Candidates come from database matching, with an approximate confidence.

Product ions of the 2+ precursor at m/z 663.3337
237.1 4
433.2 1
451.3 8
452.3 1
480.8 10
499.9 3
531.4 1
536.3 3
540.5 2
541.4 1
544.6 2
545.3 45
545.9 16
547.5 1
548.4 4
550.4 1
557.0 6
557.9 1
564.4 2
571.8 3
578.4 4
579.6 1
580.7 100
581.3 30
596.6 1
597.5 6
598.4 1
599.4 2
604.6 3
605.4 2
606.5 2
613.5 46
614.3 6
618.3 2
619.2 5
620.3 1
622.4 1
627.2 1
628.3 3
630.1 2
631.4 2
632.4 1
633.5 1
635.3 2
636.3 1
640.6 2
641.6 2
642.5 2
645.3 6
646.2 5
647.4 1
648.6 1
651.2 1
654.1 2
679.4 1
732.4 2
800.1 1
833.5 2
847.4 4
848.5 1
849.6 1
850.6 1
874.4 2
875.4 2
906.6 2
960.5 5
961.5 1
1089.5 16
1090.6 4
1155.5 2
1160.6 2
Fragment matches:
mz,ion
237.1,y2
631.4,b2
847.4,b4
960.5,b5
1089.5,b6
1160.6,b7
613.5,b2-H2O
614.3,b2-H2O isotope
848.5,b4 isotope
961.5,b5 isotope
1090.6,b6 isotope
Suggested sequence: [TMTpro]-YYTDLEAF [strong, 85%]
Formula: C57[13C]7H89N9[15N]2O19
Calculated monoisotopic mass: 1324.6512 Da
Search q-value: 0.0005
Measured neutral mass: 1324.653 Da
Termini: one end was not made by the enzyme

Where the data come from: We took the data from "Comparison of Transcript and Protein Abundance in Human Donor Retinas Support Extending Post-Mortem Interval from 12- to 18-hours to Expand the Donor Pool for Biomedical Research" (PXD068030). The sample was prepared from Homo sapiens. The protease here was trypsin. Peptides were fragmented with CID and the spectra were recorded on Orbitrap Eclipse. Fragments were measured at unit resolution, so match them within 0.5 m/z.